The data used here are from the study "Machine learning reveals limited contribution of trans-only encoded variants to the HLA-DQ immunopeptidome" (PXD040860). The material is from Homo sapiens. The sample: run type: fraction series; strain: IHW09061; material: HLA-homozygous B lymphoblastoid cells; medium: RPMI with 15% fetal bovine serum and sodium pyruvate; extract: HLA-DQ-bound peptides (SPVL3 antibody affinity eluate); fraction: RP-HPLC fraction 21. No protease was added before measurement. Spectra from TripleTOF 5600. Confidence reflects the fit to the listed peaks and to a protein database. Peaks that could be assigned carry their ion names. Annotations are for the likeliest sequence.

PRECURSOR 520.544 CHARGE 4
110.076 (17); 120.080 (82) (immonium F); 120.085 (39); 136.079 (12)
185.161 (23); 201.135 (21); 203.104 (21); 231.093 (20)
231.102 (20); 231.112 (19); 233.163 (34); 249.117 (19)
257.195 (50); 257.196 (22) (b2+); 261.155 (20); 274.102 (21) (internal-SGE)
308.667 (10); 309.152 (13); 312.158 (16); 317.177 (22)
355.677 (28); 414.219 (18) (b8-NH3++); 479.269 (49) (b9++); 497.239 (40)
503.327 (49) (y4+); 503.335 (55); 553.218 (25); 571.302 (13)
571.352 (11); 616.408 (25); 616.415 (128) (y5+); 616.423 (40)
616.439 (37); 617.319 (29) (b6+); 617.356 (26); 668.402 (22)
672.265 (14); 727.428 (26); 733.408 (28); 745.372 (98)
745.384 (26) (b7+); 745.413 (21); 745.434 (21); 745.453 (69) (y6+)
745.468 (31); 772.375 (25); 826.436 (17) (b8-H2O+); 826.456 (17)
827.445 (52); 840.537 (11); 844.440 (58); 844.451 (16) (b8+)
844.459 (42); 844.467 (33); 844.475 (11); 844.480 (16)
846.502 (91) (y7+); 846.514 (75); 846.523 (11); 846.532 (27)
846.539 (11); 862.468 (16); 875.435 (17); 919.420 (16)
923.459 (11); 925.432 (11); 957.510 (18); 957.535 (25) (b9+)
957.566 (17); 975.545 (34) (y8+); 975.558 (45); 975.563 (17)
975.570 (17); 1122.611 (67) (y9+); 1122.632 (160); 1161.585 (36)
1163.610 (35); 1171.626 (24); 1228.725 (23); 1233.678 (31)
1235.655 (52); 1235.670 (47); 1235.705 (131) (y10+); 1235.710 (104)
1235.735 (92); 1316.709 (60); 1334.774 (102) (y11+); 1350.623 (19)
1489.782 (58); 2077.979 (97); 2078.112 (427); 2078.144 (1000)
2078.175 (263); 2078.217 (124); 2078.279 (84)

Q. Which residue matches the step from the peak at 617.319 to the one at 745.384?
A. A gap of 128.065 fits glutamine (Q), residue mass 128.059.

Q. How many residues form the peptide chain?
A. The peptide is 18 residues long.

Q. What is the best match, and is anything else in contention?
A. KKSGESQVLFETEISRKL
Match confidence: high

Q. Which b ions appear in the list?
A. b2, b6, b7, b8 and b9.

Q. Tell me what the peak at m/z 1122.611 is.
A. m/z 1122.611 is assigned as y9+, that is, the last 9 residues (FETEISRKL), charge 1+.

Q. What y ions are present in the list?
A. y4, y5, y6, y7, y8, y9, y10 and y11.

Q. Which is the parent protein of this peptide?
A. Heat shock 70 kDa protein 13 (HSPA13, P48723), residues 352 to 369.